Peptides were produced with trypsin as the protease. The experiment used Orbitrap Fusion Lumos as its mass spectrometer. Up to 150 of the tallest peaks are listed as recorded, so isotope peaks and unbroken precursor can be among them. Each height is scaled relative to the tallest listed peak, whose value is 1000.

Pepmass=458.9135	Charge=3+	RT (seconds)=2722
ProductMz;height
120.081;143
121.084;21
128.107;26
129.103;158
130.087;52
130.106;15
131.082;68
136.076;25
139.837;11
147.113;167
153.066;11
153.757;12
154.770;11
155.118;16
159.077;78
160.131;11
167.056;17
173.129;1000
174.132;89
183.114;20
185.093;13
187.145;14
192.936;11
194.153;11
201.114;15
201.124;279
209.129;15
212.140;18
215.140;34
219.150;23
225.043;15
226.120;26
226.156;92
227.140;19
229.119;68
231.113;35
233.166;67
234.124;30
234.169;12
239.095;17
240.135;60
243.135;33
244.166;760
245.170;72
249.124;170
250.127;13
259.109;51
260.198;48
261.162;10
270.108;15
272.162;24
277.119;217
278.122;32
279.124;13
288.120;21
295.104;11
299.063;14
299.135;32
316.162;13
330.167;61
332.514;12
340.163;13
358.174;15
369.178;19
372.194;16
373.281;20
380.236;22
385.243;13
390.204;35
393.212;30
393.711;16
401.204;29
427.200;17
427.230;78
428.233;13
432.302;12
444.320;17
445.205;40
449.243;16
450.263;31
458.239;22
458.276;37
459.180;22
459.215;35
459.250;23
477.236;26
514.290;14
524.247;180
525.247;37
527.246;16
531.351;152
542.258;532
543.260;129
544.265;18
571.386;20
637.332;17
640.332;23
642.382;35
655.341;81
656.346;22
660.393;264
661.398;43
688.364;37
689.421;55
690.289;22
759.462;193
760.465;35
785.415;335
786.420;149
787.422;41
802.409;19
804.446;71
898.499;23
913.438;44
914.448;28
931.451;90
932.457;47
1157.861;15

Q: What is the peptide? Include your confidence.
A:
  SLEFIPSNKDPK [very high, 99%]

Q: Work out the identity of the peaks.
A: a2 at 173.129 | y2 at 244.166 | int(PSNKD) at 542.258 | y7 at 785.415 | b2 at 201.124 | int(EF) at 277.119 | int(EF-CO) at 249.124 | y1 at 147.113 | y1-H2O at 129.103 | y7 iso1 at 786.420 | Imm-F at 120.081 | int(PSNKD) iso1 at 543.260 | y2-H2O at 226.156 | a2 iso1 at 174.132 | int(PSNK) at 427.230 | y2 iso1 at 245.170 | int(FI-CO) at 233.166 | b3 at 330.167 | y1-NH3 at 130.087 | int(EF-H2O) at 259.109 | y7 iso2 at 787.422 | int(SNKD) at 445.205 | y6 at 688.364 | int(LEF) at 390.204 | int(LE-CO) at 215.140 | int(LE) at 243.135 | int(PSN) at 299.135 | int(EF) iso1 at 278.122 | y7(2+) at 393.212 | b4 at 477.236 | y8 at 898.499 | Imm-F iso1 at 121.084 | b2-H2O at 183.114 | y2-NH3 at 227.140 | int(PSNKD) iso2 at 544.265 | y7(2+) iso1 at 393.711 | a4 at 449.243 | int(LEF-H2O) at 372.194 | y1-H2O iso1 at 130.106 | int(NKD) at 358.174 | int(EF-CO) iso1 at 250.127 | int(PS) at 185.093 | int(PSNK) iso1 at 428.233 | int(EF) iso2 at 279.124 | int(FI-CO) iso1 at 234.169 | int(FI) at 261.162

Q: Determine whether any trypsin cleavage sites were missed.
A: The missed-cleavage count is 1, with no cut after K9.